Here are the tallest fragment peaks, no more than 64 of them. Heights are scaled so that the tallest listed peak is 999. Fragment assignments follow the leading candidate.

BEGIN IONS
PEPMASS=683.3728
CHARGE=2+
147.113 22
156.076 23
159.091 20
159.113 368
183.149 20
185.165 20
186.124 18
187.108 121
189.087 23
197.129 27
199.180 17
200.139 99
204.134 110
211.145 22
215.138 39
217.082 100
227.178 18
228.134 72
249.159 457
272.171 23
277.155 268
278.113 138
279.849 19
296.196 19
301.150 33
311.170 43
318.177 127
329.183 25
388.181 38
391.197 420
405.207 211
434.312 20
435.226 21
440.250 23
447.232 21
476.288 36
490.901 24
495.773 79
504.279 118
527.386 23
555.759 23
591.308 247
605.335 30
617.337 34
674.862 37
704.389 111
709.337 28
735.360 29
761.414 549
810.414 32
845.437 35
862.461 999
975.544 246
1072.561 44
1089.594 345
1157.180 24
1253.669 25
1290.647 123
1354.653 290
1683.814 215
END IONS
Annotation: 147.113 = y1; 186.124 = y2-H2O; 187.108 = y2-NH3; 197.129 = int(LT-H2O); 200.139 = int(NL-CO); 204.134 = y2; 215.138 = int(LT); 228.134 = int(NL); 249.159 = a2; 277.155 = b2; 278.113 = int(YN); 301.150 = y3-NH3; 311.170 = int(NLT-H2O); 318.177 = y3; 329.183 = int(NLT); 388.181 = y4-NH3; 391.197 = b3; 405.207 = y4; 476.288 = a4; 504.279 = b4; 591.308 = y6; 605.335 = b5; 674.862 = precursor-NH3^2; 704.389 = y7; 761.414 = y8; 845.437 = b8-NH3; 862.461 = b8; 975.544 = y10; 1072.561 = y11-NH3; 1089.594 = y11
Proposed sequence: LYNLTGLSVSNGK [secure]
Matched intensity: 75%
Source protein: Unconventional myosin-Id (MYO1D, O94832)
Organism: Homo sapiens
Precursor neutral mass: 1364.731 Da
Cleavage: one end was not made by the enzyme
Stretches of unproven order: L1-Y2

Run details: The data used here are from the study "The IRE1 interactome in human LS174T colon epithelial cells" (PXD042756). The sample was sourced from Homo sapiens. Protease used: trypsin. Instrument: Q Exactive. Charge deconvolution was applied to those fragments whose charge was readable.